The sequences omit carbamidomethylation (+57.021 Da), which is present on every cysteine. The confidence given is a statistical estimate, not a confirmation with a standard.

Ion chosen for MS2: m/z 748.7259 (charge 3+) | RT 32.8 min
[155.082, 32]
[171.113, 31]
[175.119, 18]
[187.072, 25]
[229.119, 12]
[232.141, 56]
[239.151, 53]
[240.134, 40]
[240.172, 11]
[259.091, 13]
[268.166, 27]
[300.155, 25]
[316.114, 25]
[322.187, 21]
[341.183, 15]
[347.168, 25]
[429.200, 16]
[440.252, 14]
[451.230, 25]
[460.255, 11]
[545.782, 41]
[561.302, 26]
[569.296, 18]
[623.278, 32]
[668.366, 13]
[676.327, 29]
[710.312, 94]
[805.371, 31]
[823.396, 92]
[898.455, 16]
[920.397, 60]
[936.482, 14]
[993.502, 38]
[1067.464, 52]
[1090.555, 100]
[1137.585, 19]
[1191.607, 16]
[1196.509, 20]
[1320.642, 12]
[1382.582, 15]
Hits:
#1 QKPDKVEVETPGILSGDEFR | 0.99
Elemental formula: C98H158N26O34 | Monoisotopic mass: 2243.1434 Da | Precursor mass error: +5.6 ppm | Bonds covered: 11 of 19 | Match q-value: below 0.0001 | Neutral mass: 2243.156 Da | Order not fixed by the main ion series: Q1-V8, G16-D17
Annotation: {"175.119": "y1", "322.187": "y2", "451.230": "y3", "623.278": "y5", "710.312": "y6", "823.396": "y7", "936.482": "y8", "993.502": "y9", "1090.555": "y10", "545.782": "y10^2", "1191.607": "y11", "1320.642": "y12", "239.151": "b2-H2O", "240.134": "b2-NH3", "1137.585": "b10-NH3", "569.296": "b10-NH3^2", "155.082": "internal-PG", "229.119": "internal-VE", "268.166": "internal-PGI", "341.183": "internal-KPD", "440.252": "internal-PDKV", "668.366": "internal-PDKVEV"}
Probably mixed in: LGEEFDEDTLDGR, charge 2, m/z 748.33; its peaks: b2 171.113, y2 232.141, b3 300.155, y3 347.168, b4 429.200, y4 460.255, y5 561.302, y6 676.327, y7 805.371, y8 920.397, y9 1067.464, y10 1196.509, y12 1382.582

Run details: Enzymatic digestion was performed using trypsin. Spectrometer: Q Exactive HF.